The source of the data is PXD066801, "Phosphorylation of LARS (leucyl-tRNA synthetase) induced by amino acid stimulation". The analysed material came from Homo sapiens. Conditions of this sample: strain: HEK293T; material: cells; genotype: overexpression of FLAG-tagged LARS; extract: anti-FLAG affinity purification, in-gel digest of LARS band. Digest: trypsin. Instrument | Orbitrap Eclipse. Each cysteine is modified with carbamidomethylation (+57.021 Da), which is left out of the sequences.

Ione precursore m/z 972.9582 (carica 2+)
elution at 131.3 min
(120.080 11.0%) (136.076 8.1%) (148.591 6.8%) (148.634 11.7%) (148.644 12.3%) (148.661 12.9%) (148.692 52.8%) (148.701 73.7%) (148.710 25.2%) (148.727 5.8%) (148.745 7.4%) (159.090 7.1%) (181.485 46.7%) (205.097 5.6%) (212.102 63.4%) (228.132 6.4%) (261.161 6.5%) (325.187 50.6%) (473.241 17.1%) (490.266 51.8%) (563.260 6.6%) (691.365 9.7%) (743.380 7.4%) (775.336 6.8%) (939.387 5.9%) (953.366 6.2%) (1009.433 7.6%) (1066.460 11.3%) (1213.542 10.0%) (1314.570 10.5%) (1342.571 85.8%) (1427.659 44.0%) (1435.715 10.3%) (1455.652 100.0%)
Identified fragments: {"imm F": 120.080, "imm Y": 136.076, "y2-H2O": 261.161, "int(IPN)": 325.187, "y4-NH3": 473.241, "y4": 490.266, "b5": 563.260, "b7": 775.336, "b9": 1009.433, "b10": 1066.460, "a12": 1314.570, "b12": 1342.571, "a13": 1427.659, "b13": 1455.652}
Top hit: SDGFRPDYAGFEIPNLF - probable
Calculated mass: 1943.9054 Da
Error: -1.8 ppm
Explained intensity: 52%
From protein: Phosphoribosyltransferase domain-containing protein 1 (PRTFDC1, Q9NRG1)
Location: 178-194
Organism: Homo sapiens
Measured neutral mass: 1943.902 Da
Order not fixed by the main ion series: S1-R5, P6-D7, Y8-A9, F11-E12, P14-F17